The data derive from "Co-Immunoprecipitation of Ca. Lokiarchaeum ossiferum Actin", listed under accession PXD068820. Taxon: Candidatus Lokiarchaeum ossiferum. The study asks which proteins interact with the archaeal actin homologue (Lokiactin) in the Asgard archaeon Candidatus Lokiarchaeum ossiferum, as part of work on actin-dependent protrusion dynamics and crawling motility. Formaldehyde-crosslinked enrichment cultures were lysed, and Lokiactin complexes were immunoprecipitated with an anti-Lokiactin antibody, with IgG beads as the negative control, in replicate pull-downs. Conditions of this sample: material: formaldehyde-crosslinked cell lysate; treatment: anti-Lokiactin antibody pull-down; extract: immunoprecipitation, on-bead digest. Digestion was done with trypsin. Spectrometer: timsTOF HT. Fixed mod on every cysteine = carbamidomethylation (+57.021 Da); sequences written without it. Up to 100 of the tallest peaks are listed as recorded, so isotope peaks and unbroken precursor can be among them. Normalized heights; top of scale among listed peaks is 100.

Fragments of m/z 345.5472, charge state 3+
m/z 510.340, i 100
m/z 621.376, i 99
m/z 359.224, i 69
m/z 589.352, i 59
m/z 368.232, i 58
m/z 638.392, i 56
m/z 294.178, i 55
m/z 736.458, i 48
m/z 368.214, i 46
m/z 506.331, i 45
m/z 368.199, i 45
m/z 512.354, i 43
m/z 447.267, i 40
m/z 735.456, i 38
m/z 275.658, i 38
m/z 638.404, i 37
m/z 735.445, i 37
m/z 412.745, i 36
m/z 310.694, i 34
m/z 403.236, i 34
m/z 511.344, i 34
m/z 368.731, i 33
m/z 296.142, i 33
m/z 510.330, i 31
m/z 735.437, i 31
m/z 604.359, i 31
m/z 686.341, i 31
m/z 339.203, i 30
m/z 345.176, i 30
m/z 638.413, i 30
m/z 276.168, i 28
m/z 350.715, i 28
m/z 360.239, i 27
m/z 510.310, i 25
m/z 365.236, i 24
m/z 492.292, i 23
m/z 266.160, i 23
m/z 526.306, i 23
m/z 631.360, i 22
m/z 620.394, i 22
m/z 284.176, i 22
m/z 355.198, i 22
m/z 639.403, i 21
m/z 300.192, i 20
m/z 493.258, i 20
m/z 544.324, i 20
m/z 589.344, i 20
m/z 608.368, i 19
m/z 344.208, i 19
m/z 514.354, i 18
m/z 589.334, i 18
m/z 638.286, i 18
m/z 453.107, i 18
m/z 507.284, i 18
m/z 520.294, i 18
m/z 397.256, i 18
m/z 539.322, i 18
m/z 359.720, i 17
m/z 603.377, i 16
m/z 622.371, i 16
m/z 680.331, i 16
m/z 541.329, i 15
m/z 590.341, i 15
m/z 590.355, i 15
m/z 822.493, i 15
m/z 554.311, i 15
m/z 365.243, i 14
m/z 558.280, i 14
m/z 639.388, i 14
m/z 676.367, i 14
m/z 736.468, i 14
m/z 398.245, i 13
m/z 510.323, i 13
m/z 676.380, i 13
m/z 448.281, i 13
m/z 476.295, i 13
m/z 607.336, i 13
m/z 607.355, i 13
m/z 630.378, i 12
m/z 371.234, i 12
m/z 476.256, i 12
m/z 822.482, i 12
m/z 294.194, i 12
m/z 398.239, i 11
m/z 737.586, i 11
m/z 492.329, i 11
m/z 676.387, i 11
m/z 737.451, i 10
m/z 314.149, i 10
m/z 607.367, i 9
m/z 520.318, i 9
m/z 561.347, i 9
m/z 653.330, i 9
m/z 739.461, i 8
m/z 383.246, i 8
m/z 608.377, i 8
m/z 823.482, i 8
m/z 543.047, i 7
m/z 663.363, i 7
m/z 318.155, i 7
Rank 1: IVSPQIIHK (confident)
Mods: none
Theoretical neutral mass: 1033.6284 Da
Precursor error: -8.3 ppm
Bond coverage: 6 of 8
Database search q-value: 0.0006
Source protein: Acetate--CoA ligase [ADP-forming] I (NEF87_001703, A0ABY6HPG9)
Position in protein: 535-543
Species: Candidatus Lokiarchaeum
Stretches of unproven order: I1-V2, H8-K9
Peaks accounted for:
| m/z | ion |
|---|---|
| 284.18 | y2 |
| 397.26 | y3 |
| 510.34 | y4 |
| 638.40 | y5 |
| 735.46 | y6 |
| 368.23 | y6++ |
| 822.48 | y7 |
| 300.19 | b3 |
| 638.39 | b6 |
| 266.16 | y2-H2O |
| 492.33 | y4-H2O |
| 621.38 | y5-NH3 |
| 359.72 | y6-NH3++ |
| 403.24 | y7-NH3++ |
| 507.28 | b5-H2O |
| 339.20 | int(PQI) |
| 492.29 | int(QIIH) |
| 589.35 | int(PQIIH) |
| 368.73 | y6++ 13C |
| 511.34 | y4 13C |
| 590.36 | int(PQIIH) 13C |
| 639.40 | y5 13C |
| 823.48 | y7 13C |